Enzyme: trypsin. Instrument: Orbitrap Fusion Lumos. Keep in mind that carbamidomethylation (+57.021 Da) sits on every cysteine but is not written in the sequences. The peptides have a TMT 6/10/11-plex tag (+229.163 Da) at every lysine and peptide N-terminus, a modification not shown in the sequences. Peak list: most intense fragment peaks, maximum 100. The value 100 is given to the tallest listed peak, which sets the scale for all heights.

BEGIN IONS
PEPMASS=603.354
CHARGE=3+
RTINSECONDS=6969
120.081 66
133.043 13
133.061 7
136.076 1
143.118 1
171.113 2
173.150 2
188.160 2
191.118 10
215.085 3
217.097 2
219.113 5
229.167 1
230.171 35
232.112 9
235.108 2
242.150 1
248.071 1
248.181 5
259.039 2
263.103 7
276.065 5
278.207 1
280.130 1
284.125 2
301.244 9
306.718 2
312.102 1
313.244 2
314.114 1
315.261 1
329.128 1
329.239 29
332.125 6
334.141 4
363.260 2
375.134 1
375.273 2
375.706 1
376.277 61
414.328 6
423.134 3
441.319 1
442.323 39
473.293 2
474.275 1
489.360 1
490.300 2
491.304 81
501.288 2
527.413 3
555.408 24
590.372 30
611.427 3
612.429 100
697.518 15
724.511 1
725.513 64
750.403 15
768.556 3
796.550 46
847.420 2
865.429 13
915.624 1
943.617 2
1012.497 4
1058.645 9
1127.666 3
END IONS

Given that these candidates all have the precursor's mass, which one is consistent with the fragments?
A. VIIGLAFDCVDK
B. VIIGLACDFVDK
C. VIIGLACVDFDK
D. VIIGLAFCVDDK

The answer is A. Matched fragment ions of the b and y series: 15 for A, 10 for B, 9 for C and 11 for D.

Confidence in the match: very strong, 99%
Assignments:
mz,ion
612.429,b4
491.304,y2
120.081,imm. F
725.513,b5
376.277,y1
796.550,b6
442.323,b2
230.171,tag ion
590.372,y3
329.239,b1
555.408,b3
750.403,y4
697.518,a5
865.429,y5
133.043,imm. C(cam)
191.118,internal-AF-CO
1058.645,b8
301.244,a1
263.103,internal-FD
414.328,a2
219.113,internal-AF
276.065,internal-DC
334.141,internal-AFD
1012.497,y6
527.413,a3
768.556,a6
423.134,internal-FDC
473.293,y2-H2O
943.617,b7
235.108,internal-FD-CO
847.420,y5-H2O
171.113,internal-IG
474.275,y2-NH3
248.071,internal-DC-CO
143.118,internal-IG-CO
242.150,internal-GLA
375.134,internal-DCV
375.706,y4++
915.624,a7